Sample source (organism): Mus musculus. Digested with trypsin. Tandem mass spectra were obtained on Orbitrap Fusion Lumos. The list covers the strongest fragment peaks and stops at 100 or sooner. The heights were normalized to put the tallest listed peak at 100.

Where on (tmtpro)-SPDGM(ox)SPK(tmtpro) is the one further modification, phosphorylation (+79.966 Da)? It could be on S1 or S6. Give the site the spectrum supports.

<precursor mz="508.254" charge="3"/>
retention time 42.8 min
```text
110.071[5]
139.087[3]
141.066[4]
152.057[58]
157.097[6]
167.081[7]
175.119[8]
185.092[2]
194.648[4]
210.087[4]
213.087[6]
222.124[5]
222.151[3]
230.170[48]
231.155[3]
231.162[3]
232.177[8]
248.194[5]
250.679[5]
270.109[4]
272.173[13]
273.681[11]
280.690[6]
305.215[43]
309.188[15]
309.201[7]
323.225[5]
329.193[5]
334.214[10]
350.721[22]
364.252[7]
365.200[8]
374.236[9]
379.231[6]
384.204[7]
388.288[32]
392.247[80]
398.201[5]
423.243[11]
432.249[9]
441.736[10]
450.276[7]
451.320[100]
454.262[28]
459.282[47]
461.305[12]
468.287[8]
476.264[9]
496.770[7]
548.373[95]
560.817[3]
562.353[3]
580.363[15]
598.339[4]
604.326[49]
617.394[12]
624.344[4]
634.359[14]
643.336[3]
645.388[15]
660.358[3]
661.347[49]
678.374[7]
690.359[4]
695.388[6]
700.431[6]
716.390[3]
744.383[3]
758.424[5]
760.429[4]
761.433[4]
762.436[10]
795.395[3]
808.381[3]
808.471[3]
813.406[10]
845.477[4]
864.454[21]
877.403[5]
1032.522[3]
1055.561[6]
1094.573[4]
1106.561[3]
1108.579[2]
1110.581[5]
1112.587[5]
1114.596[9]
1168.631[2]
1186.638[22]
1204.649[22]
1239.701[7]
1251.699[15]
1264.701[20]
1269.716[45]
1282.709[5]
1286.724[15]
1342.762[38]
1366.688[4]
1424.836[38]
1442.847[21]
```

The position is S6, as in (tmtpro)-SPDGM(ox)S(ph)PK(tmtpro). With the modification on S6 there is a fit to b1 at 392.247, b3 at 604.326 and b4 at 661.347; with it on S1 there is not.

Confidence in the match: very strong
Ions assigned:
ion	m/z
int PDG	270.109
cleaved tag	305.215
y3-H3PO4++	309.201
a1	364.252
b1	392.247
y1	451.320
a2	461.305
y2	548.373
b3	604.326
y3-H3PO4	617.394
b4-H2O	643.336
b4	661.347
b5-CH4SO	744.383
b5	808.381
b6-H3PO4	877.403